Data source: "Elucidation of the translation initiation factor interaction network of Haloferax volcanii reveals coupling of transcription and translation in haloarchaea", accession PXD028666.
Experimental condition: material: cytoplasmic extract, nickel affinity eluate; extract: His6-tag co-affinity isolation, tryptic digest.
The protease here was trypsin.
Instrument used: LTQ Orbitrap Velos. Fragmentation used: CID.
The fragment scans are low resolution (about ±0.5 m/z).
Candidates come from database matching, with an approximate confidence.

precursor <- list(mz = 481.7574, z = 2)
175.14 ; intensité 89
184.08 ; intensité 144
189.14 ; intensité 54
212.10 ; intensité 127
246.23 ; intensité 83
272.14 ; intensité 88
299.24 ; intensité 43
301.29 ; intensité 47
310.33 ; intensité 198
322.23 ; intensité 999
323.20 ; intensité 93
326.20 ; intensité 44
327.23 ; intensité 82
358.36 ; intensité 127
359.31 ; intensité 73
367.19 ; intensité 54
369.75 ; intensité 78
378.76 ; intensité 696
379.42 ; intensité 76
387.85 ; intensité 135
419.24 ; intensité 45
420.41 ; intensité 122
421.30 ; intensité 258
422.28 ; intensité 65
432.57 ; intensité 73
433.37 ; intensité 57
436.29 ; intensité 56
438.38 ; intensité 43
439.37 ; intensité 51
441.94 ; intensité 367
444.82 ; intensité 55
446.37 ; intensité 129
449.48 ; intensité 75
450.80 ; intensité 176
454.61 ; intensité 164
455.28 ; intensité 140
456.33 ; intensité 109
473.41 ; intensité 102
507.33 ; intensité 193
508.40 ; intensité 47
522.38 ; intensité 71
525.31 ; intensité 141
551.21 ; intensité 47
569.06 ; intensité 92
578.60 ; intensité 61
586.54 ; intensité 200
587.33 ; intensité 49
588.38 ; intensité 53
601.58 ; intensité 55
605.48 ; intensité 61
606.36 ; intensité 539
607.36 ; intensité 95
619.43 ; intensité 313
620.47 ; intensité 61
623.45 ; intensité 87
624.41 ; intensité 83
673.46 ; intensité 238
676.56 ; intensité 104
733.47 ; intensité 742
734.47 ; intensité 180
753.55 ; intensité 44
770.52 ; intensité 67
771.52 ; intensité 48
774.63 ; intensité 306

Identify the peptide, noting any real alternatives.
#1 QTGGPTVFR (99%)

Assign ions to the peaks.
{"y1": 175.14, "b2-H2O": 212.10, "y5++": 310.33, "y2": 322.23, "b4-H2O": 326.20, "b4-NH3": 327.23, "y3": 421.30, "y3 13C": 422.28, "y4": 522.38, "b6-NH3": 525.31, "y5": 619.43, "y5 13C": 620.47, "b7-H2O": 623.45, "y6": 676.56, "y7": 733.47, "y7 13C": 734.47, "b8-H2O": 770.52}